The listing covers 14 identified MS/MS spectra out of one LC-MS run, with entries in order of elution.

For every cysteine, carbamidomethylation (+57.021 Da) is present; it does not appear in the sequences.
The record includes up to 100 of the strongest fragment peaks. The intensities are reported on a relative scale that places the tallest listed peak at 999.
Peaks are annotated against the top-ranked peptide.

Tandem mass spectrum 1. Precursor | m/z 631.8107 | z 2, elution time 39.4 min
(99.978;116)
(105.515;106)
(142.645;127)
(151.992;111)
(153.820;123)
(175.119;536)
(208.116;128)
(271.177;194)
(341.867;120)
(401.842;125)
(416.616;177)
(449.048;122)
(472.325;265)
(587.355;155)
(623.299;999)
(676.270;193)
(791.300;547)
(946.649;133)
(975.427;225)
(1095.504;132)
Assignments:
- 175.119: y1 +R
- 472.325: y4 +AIL
- 587.355: y5 +D
- 676.270: b6
- 791.300: b7 +D
- 975.427: b9 +AI
- 271.177: y2-NH3
- 623.299: p-NH3²⁺
Proposed sequence: RMGESDDAILR
Posterior probability: 90%

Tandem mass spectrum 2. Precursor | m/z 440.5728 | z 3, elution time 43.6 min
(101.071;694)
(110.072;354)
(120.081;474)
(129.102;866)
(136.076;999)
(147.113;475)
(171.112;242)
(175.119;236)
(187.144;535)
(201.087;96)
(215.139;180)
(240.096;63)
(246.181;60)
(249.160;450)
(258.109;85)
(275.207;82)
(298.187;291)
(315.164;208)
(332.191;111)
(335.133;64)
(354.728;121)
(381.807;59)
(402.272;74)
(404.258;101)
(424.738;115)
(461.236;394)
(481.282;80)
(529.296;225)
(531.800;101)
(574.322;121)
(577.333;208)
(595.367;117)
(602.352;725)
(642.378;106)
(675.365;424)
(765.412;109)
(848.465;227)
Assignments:
- 147.113: y1 +K
- 275.207: y2 +K
- 404.258: y3 +E
- 848.465: y7
- 424.738: y7²⁺
- 481.282: y8²⁺ +I
- 531.800: y9²⁺ +T
- 258.109: b3 +GAE
- 129.102: y1-H2O
- 240.096: b3-H2O
- 101.071: a2
Proposed sequence: GAETITETIEKK
Posterior probability: 99%
Another precursor seems to contribute: KLAESITIEQGK, 3+, precursor 439.59. Ions: y3 332.191, y4 461.236, b5 529.296, y5 574.322, b6 642.378, y6 675.365

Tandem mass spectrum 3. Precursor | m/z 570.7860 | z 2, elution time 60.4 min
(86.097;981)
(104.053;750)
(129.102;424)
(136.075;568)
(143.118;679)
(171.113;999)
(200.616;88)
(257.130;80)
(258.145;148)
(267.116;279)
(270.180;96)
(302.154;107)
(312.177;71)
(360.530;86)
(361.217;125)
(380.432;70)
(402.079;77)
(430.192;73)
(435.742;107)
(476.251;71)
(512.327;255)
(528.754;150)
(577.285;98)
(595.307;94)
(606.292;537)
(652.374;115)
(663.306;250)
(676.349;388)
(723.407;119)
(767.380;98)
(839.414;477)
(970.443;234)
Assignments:
- 676.349: y6
- 839.414: y7 +Y
- 171.113: b2 +VA
- 302.154: b3 +M
- 129.102: y1-H2O
- 258.145: y2-H2O
- 143.118: a2
- 86.097: imm(L/I)
- 104.053: imm(M)
- 136.075: imm(Y)
Proposed sequence: VAMYSAELEK
Posterior probability: 90%

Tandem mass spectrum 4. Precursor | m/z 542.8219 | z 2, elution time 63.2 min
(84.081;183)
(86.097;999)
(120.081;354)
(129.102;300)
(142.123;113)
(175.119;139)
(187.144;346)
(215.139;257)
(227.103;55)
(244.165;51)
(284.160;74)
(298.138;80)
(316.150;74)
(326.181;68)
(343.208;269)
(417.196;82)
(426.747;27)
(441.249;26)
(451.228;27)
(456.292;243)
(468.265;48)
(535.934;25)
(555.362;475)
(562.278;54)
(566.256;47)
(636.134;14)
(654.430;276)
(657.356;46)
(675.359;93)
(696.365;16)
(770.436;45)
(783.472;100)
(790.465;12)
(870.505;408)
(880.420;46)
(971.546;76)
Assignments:
- 175.119: y1 +R
- 343.208: y3 +PA
- 456.292: y4 +I
- 555.362: y5 +V
- 654.430: y6 +V
- 783.472: y7 +E
- 870.505: y8 +S
- 971.546: y9 +T
- 215.139: b2 +IT
- 326.181: y3-NH3
- 426.747: y8-H2O²⁺
- 284.160: b3-H2O
- 187.144: a2
- 298.138: internal SEV-H2O
- 316.150: internal SEV
- 417.196: internal TSEV
- 86.097: imm(L/I)
Proposed sequence: ITSEVVIPAR
Posterior probability: 99%

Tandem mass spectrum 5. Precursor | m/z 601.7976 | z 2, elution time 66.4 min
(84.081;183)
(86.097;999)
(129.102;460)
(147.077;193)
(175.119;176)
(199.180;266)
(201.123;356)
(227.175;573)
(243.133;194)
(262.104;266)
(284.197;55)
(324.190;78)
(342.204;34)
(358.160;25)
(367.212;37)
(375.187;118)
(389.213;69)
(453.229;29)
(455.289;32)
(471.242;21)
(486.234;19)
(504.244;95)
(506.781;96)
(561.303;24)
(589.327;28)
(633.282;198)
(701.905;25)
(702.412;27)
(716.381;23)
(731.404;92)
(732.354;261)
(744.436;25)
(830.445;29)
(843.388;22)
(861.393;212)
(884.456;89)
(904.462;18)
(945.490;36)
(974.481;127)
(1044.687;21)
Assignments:
- 175.119: y1 +R
- 389.213: y3 +VD
- 504.244: y4 +D
- 633.282: y5 +E
- 732.354: y6 +V
- 861.393: y7 +E
- 974.481: y8 +I
- 342.204: b3 +EVI
- 471.242: b4 +E
- 486.234: y4-H2O
- 358.160: y6-NH3²⁺
- 843.388: y7-H2O
- 324.190: b3-H2O
- 453.229: b4-H2O
- 201.123: a2
- 243.133: internal IE
- 86.097: imm(L/I)
Proposed sequence: EVIEVEDVDR
Posterior probability: 99%

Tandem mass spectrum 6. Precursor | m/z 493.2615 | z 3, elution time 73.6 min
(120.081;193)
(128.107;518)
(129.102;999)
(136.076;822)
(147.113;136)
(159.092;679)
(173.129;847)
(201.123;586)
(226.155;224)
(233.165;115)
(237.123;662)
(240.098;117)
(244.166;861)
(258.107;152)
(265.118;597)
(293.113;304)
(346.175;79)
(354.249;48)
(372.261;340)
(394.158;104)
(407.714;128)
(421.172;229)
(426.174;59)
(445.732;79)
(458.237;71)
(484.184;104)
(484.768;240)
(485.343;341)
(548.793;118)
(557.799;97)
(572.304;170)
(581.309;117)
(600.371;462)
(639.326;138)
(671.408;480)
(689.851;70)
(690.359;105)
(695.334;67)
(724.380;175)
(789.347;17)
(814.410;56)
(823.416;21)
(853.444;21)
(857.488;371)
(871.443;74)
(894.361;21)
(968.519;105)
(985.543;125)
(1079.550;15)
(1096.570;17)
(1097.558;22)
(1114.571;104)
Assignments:
- 147.113: y1 +K
- 244.166: y2 +P
- 372.261: y3 +K
- 485.343: y4 +I
- 600.371: y5 +D
- 671.408: y6 +A
- 857.488: y7 +W
- 985.543: y8 +Q
- 557.799: y9²⁺ +E
- 639.326: y10²⁺ +Y
- 689.851: y11²⁺ +T
- 201.123: b2 +VT
- 129.102: y1-H2O
- 226.155: y2-H2O
- 354.249: y3-H2O
- 968.519: y8-NH3
- 484.768: y8-NH3²⁺
- 1096.570: y9-H2O
- 1097.558: y9-NH3
- 548.793: y9-H2O²⁺
- 346.175: b3-H2O
- 173.129: a2
- 237.123: internal TY-CO
- 240.098: internal EQ-H2O
- 258.107: internal EQ
- 265.118: internal TY
- 293.113: internal YE
- 394.158: internal TYE
- 421.172: internal YEQ
- 136.076: imm(Y)
- 159.092: imm(W)
- 690.359: y11²⁺ isotope
Proposed sequence: VTYEQWADIKPK
Posterior probability: 99%

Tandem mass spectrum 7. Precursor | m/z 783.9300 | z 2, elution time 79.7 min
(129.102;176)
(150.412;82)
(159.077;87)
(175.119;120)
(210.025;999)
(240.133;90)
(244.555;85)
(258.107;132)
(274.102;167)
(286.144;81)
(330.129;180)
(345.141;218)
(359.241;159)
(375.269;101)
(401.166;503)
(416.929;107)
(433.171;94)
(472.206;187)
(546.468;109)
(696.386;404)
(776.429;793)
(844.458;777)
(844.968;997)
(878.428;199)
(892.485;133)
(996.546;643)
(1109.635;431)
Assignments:
- 996.546: y9
- 1109.635: y10 +L
- 159.077: b2 +SA
- 274.102: b3 +D
- 345.141: b4 +A
- 129.102: y1-H2O
- 892.485: y8-NH3
- 696.386: y13-NH3²⁺
- 258.107: internal ADA
Proposed sequence: SADALLSSNTPILHK
Posterior probability: 90%

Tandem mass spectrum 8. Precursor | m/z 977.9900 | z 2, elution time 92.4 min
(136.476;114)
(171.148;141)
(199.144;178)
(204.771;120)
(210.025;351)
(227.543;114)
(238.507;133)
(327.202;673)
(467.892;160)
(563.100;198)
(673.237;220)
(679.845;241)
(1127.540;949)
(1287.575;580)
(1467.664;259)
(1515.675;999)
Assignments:
- 1127.540: y9
- 1287.575: y10 +C
- 1515.675: y12 +DI
- 199.144: b2 +VV
- 327.202: b3 +Q
- 171.148: a2
Proposed sequence: VVQIDICPEEFHQNVK
Posterior probability: 90%

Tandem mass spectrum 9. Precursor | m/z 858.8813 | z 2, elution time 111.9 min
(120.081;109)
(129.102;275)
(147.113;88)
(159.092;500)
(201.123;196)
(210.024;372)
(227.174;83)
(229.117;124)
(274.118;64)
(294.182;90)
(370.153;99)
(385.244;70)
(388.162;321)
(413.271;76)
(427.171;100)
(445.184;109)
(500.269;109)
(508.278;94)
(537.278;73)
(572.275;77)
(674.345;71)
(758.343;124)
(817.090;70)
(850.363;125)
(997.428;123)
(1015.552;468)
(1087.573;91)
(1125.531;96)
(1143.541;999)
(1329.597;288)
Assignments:
- 147.113: y1 +K
- 294.182: y2 +F
- 537.278: y4 +GW
- 674.345: y5 +H
- 1143.541: y9
- 572.275: y9²⁺
- 1329.597: y11 +GE
- 758.343: y12²⁺ +W
- 388.162: b3 +NSW
- 445.184: b4 +G
- 129.102: y1-H2O
- 1125.531: y9-H2O
- 370.153: b3-H2O
- 427.171: b4-H2O
- 850.363: p-NH3²⁺
- 274.118: internal SW
- 120.081: imm(F)
- 159.092: imm(W)
Proposed sequence: NSWGEPWGEHGWFK
Posterior probability: 99%

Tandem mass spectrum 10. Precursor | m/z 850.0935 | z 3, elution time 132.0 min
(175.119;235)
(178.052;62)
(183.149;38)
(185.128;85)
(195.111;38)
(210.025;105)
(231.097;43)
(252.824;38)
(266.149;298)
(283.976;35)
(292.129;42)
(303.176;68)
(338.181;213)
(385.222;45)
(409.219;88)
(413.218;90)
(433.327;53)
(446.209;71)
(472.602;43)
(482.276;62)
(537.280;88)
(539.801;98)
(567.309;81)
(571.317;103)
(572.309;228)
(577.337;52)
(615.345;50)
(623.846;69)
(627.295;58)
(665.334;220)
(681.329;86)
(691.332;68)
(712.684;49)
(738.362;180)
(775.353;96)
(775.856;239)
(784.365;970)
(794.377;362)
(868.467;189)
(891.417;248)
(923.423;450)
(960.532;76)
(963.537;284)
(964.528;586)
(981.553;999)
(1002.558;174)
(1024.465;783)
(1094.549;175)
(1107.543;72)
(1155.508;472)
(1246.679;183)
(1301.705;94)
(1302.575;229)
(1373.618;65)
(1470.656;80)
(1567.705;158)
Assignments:
- 175.119: y1 +R
- 338.181: y2 +Y
- 409.219: y3 +A
- 537.280: y4 +Q
- 665.334: y5 +Q
- 794.377: y6 +E
- 923.423: y7 +E
- 1024.465: y8 +T
- 1155.508: y9 +M
- 1302.575: y10 +F
- 1373.618: y11 +A
- 1470.656: y12 +P
- 1567.705: y13 +P
- 784.365: y13²⁺
- 292.129: b2 +QY
- 868.467: b8
- 981.553: b9 +L
- 539.801: b10²⁺ +P
- 1246.679: b12 +PA
- 623.846: b12²⁺
- 775.353: y13-H2O²⁺
- 775.856: y13-NH3²⁺
- 681.329: b6-NH3
- 738.362: b7-NH3
- 963.537: b9-H2O
- 964.528: b9-NH3
- 482.276: b9-H2O²⁺
- 615.345: b12-NH3²⁺
- 195.111: internal PP
- 231.097: internal TE
- 266.149: internal PPA
- 413.218: internal PPAF
Proposed sequence: QYLGVHGLLPPAFMTEEQQAYR
Posterior probability: 99%

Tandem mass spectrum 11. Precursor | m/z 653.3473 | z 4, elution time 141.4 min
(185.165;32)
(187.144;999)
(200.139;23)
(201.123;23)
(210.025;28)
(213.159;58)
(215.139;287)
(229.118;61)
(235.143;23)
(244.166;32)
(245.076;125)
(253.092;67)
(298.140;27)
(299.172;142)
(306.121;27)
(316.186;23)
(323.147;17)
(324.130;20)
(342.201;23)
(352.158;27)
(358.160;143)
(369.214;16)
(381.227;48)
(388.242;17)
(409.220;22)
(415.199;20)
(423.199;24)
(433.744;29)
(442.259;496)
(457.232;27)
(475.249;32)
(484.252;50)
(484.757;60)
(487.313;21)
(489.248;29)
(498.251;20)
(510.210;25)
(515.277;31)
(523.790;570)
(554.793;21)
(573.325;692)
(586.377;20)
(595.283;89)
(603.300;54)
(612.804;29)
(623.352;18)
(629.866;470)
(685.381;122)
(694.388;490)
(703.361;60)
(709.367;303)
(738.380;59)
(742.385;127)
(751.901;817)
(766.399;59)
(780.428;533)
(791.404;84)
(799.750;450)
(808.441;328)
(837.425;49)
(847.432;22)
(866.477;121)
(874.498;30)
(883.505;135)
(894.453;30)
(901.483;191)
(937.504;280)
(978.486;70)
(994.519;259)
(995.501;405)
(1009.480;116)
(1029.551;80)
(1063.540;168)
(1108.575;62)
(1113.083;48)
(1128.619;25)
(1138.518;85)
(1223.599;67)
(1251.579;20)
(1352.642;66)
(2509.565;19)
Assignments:
- 388.242: y3 +GRR
- 487.313: y4 +V
- 586.377: y5 +V
- 883.505: y8 +PAE
- 442.259: y8²⁺
- 523.790: y9²⁺ +Y
- 573.325: y10²⁺ +V
- 629.866: y11²⁺ +L
- 694.388: y12²⁺ +E
- 751.901: y13²⁺ +D
- 808.441: y14²⁺ +L
- 901.483: y15²⁺ +W
- 994.519: y17²⁺ +DA
- 215.139: b2 +TL
- 316.186: b3 +T
- 623.352: b6 +AVH
- 738.380: b7 +D
- 995.501: b9 +AW
- 498.251: b9²⁺
- 1108.575: b10 +L
- 554.793: b10²⁺
- 1223.599: b11 +D
- 1352.642: b12 +E
- 866.477: y8-NH3
- 433.744: y8-NH3²⁺
- 1029.551: y9-NH3
- 515.277: y9-NH3²⁺
- 1128.619: y10-NH3
- 685.381: y12-H2O²⁺
- 369.214: b4-H2O
- 791.404: b8-H2O
- 489.248: b9-H2O²⁺
- 603.300: b11-H2O²⁺
- 187.144: a2
- 185.165: internal LV-CO
- 201.123: internal LD-CO
- 213.159: internal LV
- 229.118: internal LD
- 245.076: internal DE
- 253.092: internal HD
- 298.140: internal PAE
- 324.130: internal HDA
- 342.201: internal ELV
- 358.160: internal LDE
- 409.220: internal TAVH
- 415.199: internal WLD
- 423.199: internal AVHD
- 457.232: internal DELV
- 510.210: internal HDAW
Proposed sequence: TLTAVHDAWLDELVYPAEVVGRR
Posterior probability: 99%

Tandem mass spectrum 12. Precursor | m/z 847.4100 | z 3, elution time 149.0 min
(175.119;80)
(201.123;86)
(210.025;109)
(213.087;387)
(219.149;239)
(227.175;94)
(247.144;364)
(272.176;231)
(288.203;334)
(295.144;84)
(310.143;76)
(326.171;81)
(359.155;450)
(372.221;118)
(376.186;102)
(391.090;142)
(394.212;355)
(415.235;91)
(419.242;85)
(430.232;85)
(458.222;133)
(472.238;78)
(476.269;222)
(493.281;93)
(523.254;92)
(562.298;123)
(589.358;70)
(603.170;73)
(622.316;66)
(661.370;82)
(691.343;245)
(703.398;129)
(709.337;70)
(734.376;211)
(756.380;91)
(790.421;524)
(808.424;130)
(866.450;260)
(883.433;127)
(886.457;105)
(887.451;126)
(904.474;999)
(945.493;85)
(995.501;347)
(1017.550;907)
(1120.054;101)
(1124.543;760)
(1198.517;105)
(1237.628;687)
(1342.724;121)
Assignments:
- 476.269: y4
- 589.358: y5 +I
- 703.398: y6 +N
- 790.421: y7 +S
- 904.474: y8 +N
- 1017.550: y9 +I
- 1342.724: y12 +PDI
- 247.144: b2 +VF
- 394.212: b3 +F
- 493.281: b4 +V
- 622.316: b5 +E
- 808.424: b7 +SV
- 1198.517: b10 +CDD
- 886.457: y8-H2O
- 887.451: y8-NH3
- 691.343: b6-H2O
- 219.149: a2
- 213.087: internal DP
- 227.175: internal II
- 295.144: internal FF
- 326.171: internal PDI
- 376.186: internal FVE
- 391.090: internal CDD
- 458.222: internal NITE
- 523.254: internal FFVE
Proposed sequence: VFFVESVCDDPDIINSNITEVK
Posterior probability: 99%

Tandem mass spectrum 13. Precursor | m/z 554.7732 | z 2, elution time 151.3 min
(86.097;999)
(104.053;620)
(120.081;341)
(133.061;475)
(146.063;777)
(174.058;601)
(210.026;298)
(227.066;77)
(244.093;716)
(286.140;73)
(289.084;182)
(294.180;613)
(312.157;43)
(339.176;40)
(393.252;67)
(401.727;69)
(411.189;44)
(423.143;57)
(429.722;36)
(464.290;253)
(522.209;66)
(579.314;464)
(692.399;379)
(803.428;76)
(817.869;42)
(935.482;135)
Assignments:
- 294.180: y2 +FK
- 393.252: y3 +V
- 464.290: y4 +A
- 579.314: y5 +D
- 692.399: y6 +I
- 935.482: y8 +DQ
- 174.058: b1 +[+42.0106]-M
- 289.084: b2 +D
- 803.428: y7-NH3
- 401.727: y7-H2O²⁺
- 146.063: a1
- 244.093: internal DQ
- 286.140: internal DAV
- 86.097: imm(L/I)
- 104.053: imm(M)
- 120.081: imm(F)
Proposed sequence: [+42.0106]-MDQIDAVFK
Posterior probability: 99%

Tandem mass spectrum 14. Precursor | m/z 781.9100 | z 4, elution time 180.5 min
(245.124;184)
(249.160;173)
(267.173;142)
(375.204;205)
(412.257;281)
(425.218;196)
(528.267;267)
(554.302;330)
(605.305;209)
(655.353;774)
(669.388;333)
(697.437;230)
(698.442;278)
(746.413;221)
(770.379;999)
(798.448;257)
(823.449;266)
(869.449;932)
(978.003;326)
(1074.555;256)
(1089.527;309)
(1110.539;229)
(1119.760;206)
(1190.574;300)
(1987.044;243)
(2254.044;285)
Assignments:
- 554.302: y5
- 655.353: y6 +T
- 770.379: y7 +D
- 869.449: y8 +V
- 1089.527: y10 +GY
- 1190.574: y11 +T
- 978.003: y19²⁺
- 528.267: b5
- 823.449: b8-H2O
- 425.218: internal PPMV
Proposed sequence: EVVEAVTIVETPPMVIAGVTGYVDTPQGPR
Posterior probability: 90%

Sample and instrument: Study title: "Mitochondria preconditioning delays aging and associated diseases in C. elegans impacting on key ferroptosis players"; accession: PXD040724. The sample originates from Caenorhabditis elegans. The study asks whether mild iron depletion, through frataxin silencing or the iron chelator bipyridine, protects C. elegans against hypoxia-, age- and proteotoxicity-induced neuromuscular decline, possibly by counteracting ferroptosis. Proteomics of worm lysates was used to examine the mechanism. Recorded for this sample: material: whole worms; extract: tryptic digest of worm lysate. Digestion protease: trypsin. Spectrometer: Q Exactive.